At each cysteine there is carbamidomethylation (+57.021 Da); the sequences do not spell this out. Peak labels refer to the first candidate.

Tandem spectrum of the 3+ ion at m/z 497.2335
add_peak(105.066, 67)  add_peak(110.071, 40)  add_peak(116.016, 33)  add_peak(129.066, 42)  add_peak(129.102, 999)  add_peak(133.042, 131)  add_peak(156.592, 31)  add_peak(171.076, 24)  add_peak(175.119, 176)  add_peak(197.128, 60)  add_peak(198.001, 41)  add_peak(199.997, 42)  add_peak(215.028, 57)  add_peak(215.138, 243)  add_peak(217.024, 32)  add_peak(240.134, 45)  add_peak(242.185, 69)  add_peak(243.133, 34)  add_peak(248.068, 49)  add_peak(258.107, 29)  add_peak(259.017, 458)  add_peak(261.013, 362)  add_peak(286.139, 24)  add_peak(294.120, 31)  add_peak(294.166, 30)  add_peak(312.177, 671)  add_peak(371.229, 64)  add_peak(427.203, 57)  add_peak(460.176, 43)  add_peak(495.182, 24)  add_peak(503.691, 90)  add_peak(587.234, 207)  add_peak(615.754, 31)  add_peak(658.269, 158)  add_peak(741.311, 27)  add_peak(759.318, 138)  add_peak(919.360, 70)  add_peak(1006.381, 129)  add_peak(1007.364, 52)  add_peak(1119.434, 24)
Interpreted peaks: [(175.12, "y1"), (312.18, "y2"), (156.59, "y2 2+"), (427.20, "y3"), (587.23, "y4"), (294.12, "y4 2+"), (658.27, "y5"), (759.32, "y6"), (460.18, "y7 2+"), (1006.38, "y8"), (503.69, "y8 2+"), (242.19, "b2"), (371.23, "b3"), (294.17, "y2-H2O"), (741.31, "y6-H2O"), (495.18, "y8-NH3 2+"), (615.75, "y10-H2O 2+"), (215.14, "internal-EI-CO"), (243.13, "internal-EI"), (248.07, "internal-SC"), (110.07, "H immonium"), (133.04, "C(cam) immonium")]
Candidate peptides:
1. LKEISCTACDHR (0.99)
Mods: only the fixed ones
Formula: C59H100N20O21S2
Calculated monoisotopic mass: 1488.6813 Da
Precursor error: -1.8 ppm
Bonds covered: 10 of 11
Neutral mass: 1488.679 Da
Residues whose order the peaks leave open: L1-K2

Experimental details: Species: Nitrospira moscoviensis. Soluble proteins: bead/sonication lysis, TCA precipitation, urea, DTT/IAM, trypsin, high pH RP fractionation (8 fractions). Membranes: French press, ultracentrifugation, DDM solubilisation, LysC/trypsin/chymotrypsin digests, Oasis HLB. Nano-LC DDA on Q Exactive Plus, duplicate injections. Sample conditions: run type: fraction series; strain: M-1; genome: NZ_CP011801.1; material: cells; medium: NOB mineral salts medium with nitrite; setting: membrane bioreactor, steady state; extract: soluble protein fraction, high pH reversed-phase fractionated; fraction: high pH fraction 3. The peptides come from proteins digested with trypsin.